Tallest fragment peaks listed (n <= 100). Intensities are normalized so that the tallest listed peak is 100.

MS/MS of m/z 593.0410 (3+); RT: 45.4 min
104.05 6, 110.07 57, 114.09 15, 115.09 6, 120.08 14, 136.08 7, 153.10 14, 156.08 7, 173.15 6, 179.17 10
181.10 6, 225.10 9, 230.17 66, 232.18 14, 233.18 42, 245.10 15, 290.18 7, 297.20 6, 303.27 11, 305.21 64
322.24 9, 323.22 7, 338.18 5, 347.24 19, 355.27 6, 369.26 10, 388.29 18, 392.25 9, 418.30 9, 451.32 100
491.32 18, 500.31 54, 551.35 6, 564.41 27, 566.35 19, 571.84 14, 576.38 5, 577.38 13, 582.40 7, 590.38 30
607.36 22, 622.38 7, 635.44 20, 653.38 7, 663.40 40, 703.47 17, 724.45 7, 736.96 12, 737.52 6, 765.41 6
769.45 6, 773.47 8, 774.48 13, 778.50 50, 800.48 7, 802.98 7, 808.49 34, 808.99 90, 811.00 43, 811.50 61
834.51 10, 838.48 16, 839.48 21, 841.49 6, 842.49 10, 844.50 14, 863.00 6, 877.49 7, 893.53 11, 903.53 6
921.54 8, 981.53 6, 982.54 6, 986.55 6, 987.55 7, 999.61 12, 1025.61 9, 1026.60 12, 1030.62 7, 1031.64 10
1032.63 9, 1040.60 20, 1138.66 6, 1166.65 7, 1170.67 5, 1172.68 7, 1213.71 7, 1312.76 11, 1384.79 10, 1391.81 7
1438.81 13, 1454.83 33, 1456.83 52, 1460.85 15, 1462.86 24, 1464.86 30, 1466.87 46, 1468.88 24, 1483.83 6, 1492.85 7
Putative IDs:
1. [+304.2071]-K[+304.2071]FDE[+14.0157]ALK[+304.2071] (highly likely)
Modifications: a TMTpro tag on the N-terminus, a TMTpro tag on K1, methylation on E4 and a TMTpro tag on K7; Theoretical neutral mass: 1776.0967 Da; Mass error: +2.5 ppm; Bond coverage: 6 of 6
Interpreted peaks: 120.08 = F immonium; 305.21 = cleaved tag; 369.26 = b1(2+); 451.32 = y1; 500.31 = b3(2+); 564.41 = y2; 571.84 = b4(2+); 607.36 = b5(2+); 635.44 = y3; 737.52 = b1; 778.50 = y4; 893.53 = y5; 999.61 = b3; 1040.60 = y6; 1213.71 = b5

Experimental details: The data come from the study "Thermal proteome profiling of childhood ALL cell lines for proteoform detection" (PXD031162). Sample source (organism): Homo sapiens. Sample details: material: cells; health: childhood B cell precursor acute lymphoblastic leukemia; extract: soluble protein after heat treatment; fraction: 55. Proteins were digested with trypsin. The spectra come from Q Exactive HF, and fragmentation was by HCD.